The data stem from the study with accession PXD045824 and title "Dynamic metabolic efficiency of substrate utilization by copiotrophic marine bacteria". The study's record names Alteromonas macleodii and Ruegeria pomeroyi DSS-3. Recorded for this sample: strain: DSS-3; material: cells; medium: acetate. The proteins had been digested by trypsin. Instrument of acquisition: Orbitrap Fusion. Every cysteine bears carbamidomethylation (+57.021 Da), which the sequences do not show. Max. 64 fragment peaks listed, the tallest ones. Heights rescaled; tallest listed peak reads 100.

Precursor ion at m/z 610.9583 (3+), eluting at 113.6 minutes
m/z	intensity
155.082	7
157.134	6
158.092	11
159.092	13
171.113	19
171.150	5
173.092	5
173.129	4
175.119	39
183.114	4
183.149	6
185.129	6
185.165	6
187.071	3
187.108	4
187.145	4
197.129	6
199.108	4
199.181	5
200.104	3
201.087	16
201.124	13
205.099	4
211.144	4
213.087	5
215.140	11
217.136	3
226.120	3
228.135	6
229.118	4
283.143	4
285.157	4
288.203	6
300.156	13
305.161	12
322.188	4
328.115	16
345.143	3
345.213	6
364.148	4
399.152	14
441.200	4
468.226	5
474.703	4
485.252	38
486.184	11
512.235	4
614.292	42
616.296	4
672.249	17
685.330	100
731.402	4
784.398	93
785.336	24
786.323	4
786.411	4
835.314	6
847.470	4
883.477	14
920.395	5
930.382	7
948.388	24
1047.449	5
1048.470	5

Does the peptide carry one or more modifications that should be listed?
None to report.

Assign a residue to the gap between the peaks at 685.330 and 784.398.
They sit 99.068 apart, and that matches valine (V) (residue mass 99.068).

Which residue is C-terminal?
R, arginine.

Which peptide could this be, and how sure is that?
LPDDASGEYVVAEYFR
Confidence in the match: firm

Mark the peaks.
685.330 y5, 784.398 y6, 614.292 y4, 175.119 y1, 485.252 y3, 785.336 b8, 948.388 b9, 171.113 internal-VA, 201.087 internal-AE, 328.115 internal-PDD, 883.477 y7, 399.152 internal-PDDA, 300.156 internal-VAE, 305.161 y2-NH3, 486.184 internal-PDDAS, 158.092 y1-NH3, 930.382 b9-H2O, 183.149 a2, 173.092 internal-AE-CO, 1047.449 b10, 213.087 internal-PD, 468.226 y3-NH3, 920.395 a9, 322.188 y2, 441.200 b4, 364.148 internal-AEY, 512.235 b5, 211.144 b2, 345.143 internal-ASGE, 187.071 internal-DA

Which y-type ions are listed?
y1, y2, y3, y4, y5, y6 and y7.